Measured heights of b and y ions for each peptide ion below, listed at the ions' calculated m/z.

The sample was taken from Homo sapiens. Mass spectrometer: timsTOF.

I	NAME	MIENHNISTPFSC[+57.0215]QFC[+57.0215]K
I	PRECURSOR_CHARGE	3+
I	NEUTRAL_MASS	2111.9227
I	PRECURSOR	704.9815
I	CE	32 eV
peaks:
m=537.231;h=100 y8^2+
m=587.755;h=74 y9^2+
m=739.319;h=73 b6
m=742.301;h=48 y5
m=829.333;h=69 y6
m=934.906;h=69 y15^2+
m=939.435;h=36 b8
m=976.402;h=41 y7
m=1040.483;h=49 b9
m=1073.454;h=32 y8

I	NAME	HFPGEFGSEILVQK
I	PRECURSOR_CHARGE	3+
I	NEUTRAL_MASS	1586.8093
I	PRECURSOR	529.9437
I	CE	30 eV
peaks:
m=275.171;h=68 y2
m=374.240;h=64 y3
m=439.209;h=100 b4
m=487.324;h=67 y4
m=568.251;h=54 b5
m=600.408;h=62 y5
m=729.451;h=27 y6
m=772.341;h=72 b7
m=816.483;h=28 y7
m=873.504;h=68 y8

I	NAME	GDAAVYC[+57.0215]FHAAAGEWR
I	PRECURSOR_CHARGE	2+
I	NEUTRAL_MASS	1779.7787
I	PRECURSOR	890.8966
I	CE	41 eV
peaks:
m=244.093;h=78 b3
m=361.198;h=100 y2
m=414.198;h=45 b5
m=577.262;h=42 b6
m=618.299;h=55 y5
m=760.374;h=46 y7
m=884.361;h=27 b8
m=897.433;h=56 y8
m=1021.420;h=33 b9
m=1044.501;h=50 y9
m=1092.457;h=33 b10
m=1204.532;h=31 y10
m=1367.595;h=63 y11

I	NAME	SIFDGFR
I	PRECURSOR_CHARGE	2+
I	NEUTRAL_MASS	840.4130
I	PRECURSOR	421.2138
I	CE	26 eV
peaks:
m=322.187;h=11 y2
m=348.192;h=18 b3
m=379.209;h=50 y3
m=494.236;h=46 y4
m=641.304;h=100 y5
m=754.388;h=10 y6

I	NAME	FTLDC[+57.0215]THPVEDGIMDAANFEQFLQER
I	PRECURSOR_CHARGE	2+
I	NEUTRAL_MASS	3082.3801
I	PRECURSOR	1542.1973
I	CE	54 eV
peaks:
m=432.220;h=100 y3
m=692.373;h=69 y5
m=820.431;h=90 y6
m=875.372;h=46 b7
m=1210.585;h=64 y9
m=1315.562;h=47 b11

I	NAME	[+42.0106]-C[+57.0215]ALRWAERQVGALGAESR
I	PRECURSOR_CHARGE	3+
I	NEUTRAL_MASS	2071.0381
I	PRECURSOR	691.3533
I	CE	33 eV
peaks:
m=274.086;h=64 b2
m=465.219;h=19 b7^2+
m=543.269;h=18 b8^2+
m=543.271;h=35 b4
m=572.315;h=34 y11^2+
m=685.343;h=88 b11^2+
m=720.862;h=52 b12^2+
m=729.350;h=41 b5
m=765.395;h=52 y14^2+
m=805.915;h=64 b14^2+
m=843.445;h=39 y15^2+
m=859.463;h=28 y9
m=899.987;h=100 y16^2+
m=1143.623;h=25 y11

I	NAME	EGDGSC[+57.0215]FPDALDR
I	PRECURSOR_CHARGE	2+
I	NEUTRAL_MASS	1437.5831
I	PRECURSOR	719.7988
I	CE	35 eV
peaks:
m=290.146;h=11 y2
m=302.098;h=17 b3
m=359.120;h=6 b4
m=403.230;h=16 y3
m=446.152;h=11 b5
m=474.267;h=13 y4
m=589.294;h=21 y5
m=606.182;h=23 b6
m=686.347;h=100 y6
m=753.251;h=5 b7
m=833.415;h=14 y7
m=850.304;h=9 b8
m=993.446;h=15 y8
m=1036.368;h=4 b10
m=1080.478;h=8 y9
m=1137.499;h=5 y10
m=1149.452;h=12 b11
m=1252.526;h=7 y11
m=1309.548;h=8 y12

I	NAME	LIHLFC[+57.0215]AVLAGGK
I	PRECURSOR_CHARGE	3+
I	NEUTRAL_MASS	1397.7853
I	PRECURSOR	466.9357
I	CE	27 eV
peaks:
m=204.134;h=50 y2
m=261.156;h=23 y3
m=332.193;h=100 y4
m=364.234;h=58 b3
m=392.712;h=79 b6^2+
m=428.231;h=66 b7^2+
m=445.277;h=82 y5
m=477.318;h=46 b4
m=477.765;h=29 b8^2+
m=544.345;h=54 y6
m=586.816;h=43 y11^2+
m=598.336;h=32 b11^2+
m=615.382;h=57 y7
m=624.387;h=23 b5
m=643.358;h=34 y12^2+
m=775.413;h=46 y8
m=784.417;h=41 b6
m=855.455;h=54 b7
m=954.523;h=37 b8
m=1035.566;h=42 y10

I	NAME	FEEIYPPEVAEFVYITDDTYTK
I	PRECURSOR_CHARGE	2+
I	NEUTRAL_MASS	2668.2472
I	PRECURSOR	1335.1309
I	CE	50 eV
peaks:
m=406.161;h=45 b3
m=519.245;h=59 b4
m=682.308;h=96 b5
m=779.361;h=100 b6
m=956.457;h=61 y8
m=1005.456;h=51 b8
m=1119.521;h=96 y9
m=1365.657;h=44 y11
m=1451.673;h=22 b12
m=1565.737;h=20 y13

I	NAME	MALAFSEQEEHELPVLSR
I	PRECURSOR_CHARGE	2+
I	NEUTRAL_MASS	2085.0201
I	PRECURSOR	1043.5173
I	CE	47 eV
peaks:
m=387.206;h=36 b4
m=474.303;h=100 y4
m=571.356;h=57 y5
m=684.440;h=36 y6
m=878.408;h=50 b8
m=1079.584;h=21 y9
m=1552.760;h=30 y13

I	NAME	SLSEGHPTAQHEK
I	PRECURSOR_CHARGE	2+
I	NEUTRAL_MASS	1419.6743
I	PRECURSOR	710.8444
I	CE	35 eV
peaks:
m=413.214;h=78 y3
m=417.198;h=51 b4
m=474.219;h=41 b5
m=611.278;h=75 b6
m=612.310;h=31 y5
m=708.331;h=57 b7
m=713.358;h=48 y6
m=809.379;h=28 b8
m=810.410;h=100 y7
m=880.416;h=34 b9
m=947.469;h=22 y8
m=1004.491;h=19 y9
m=1008.474;h=40 b10
m=1133.533;h=17 y10
m=1145.533;h=45 b11
m=1220.565;h=40 y11

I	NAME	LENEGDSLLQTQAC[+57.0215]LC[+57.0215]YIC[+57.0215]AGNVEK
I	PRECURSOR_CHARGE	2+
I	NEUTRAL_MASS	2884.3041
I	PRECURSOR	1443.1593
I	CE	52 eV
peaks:
m=543.241;h=58 b5
m=546.288;h=40 y5
m=658.268;h=43 b6
m=777.356;h=71 y7
m=890.440;h=100 y8
m=971.468;h=66 b9
m=1053.503;h=36 y9
m=1200.574;h=31 b11

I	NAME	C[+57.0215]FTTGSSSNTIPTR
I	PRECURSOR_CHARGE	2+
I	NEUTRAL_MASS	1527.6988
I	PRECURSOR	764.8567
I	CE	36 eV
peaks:
m=308.106;h=76 b2
m=373.219;h=57 y3
m=409.154;h=38 b3
m=486.303;h=36 y4
m=567.223;h=36 b5
m=587.351;h=61 y5
m=654.255;h=100 b6
m=701.394;h=28 y6
m=741.287;h=63 b7
m=788.426;h=43 y7
m=875.458;h=81 y8
m=962.490;h=43 y9
m=1019.512;h=61 y10
m=1043.410;h=54 b10
m=1120.559;h=39 y11
m=1156.494;h=40 b11
m=1221.607;h=45 y12